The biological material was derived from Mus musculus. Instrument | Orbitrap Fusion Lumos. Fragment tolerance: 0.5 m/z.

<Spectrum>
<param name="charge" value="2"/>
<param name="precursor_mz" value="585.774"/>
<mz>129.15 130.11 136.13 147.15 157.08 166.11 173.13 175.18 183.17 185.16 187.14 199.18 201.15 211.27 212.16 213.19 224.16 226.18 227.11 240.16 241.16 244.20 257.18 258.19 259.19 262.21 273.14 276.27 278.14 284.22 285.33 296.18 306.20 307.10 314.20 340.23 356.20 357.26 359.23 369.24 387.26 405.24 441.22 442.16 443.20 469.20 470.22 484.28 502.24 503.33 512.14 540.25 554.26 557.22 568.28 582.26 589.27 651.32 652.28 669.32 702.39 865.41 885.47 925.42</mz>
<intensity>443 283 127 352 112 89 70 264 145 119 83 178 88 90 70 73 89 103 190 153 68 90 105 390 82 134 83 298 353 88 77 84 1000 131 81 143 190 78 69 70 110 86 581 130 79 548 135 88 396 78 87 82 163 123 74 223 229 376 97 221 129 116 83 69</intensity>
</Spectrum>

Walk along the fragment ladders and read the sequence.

For the precursor at m/z 585.774 in charge state 2+, the neutral mass is 1169.533 Da.

We read the y series from the C-terminus, starting from water plus a proton (19.018):
y1 147.15: +128.13 = K/Q
y2 276.27: +129.12 = E
y3 405.24: +128.97 = E
y4 502.24: +97.00 = P
y5 589.27: +87.03 = S
y6 702.39: +113.12 = L/I
y7 865.41: +163.02 = Y
Interval from the last y ion to the full peptide (MH+): 305.13 = an unread stretch

b series, read from the N-terminus, beginning at a proton (1.007):
b 306.20: +305.19 = an unread stretch
b 469.20: +163.00 = Y
b 582.26: +113.06 = L/I
b 669.32: +87.06 = S

Result: (305.19 Da)YLSPEE(K/Q), incomplete where a mass is shown. Mass does not tell L from I, so L stands for either.

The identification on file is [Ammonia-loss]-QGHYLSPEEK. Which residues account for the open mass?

[Ammonia-loss]-QGH weighs 305.112, for the gap of 305.19.
Total: 1169.535 Da calculated, 1169.533 Da from the precursor.

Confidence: firm
Annotation:
306.20,b3
441.22,a4
469.20,b4
129.15,y1-H2O
502.24,y4
258.19,y2-H2O
651.32,b6-H2O
278.14,a3
147.15,y1
276.27,y2
589.27,y5
582.26,b5
669.32,b6
554.26,a5
470.22,b4+i
702.39,y6
136.13,imm(Y)
865.41,y7
484.28,y4-H2O
405.24,y3
503.33,y4+i